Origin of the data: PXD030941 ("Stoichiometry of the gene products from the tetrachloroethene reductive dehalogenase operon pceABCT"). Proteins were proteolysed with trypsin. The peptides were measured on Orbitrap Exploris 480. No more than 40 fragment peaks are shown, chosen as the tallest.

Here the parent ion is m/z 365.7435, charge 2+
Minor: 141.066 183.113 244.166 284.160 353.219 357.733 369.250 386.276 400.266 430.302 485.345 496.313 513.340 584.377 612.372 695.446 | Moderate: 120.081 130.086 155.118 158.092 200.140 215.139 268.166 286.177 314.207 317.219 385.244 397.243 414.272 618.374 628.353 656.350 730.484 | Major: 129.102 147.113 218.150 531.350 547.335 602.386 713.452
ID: KATLVAK
Estimated confidence: 0.99
Formula: C33H63N9O9 | Error: -3.3 ppm | Bond coverage: 6 of 6 | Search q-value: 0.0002 | Measured neutral mass: 729.472 Da | Termini: one end was not made by the enzyme
What each peak is:
ion	m/z
y1-H2O+	129.10
y1-NH3+	130.09
y1+	147.11
b2-NH3+	183.11
b2+	200.14
int TL	215.14
y2+	218.15
int ATL-H2O	268.17
b3-NH3+	284.16
int ATL	286.18
int TLV	314.21
y3+	317.22
int ATLV	385.24
a4+	386.28
b4-NH3+	397.24
b4+	414.27
y4+	430.30
a5+	485.35
b5-NH3+	496.31
b5+	513.34
y5+	531.35
b6+	584.38
y6+	602.39
p+	730.48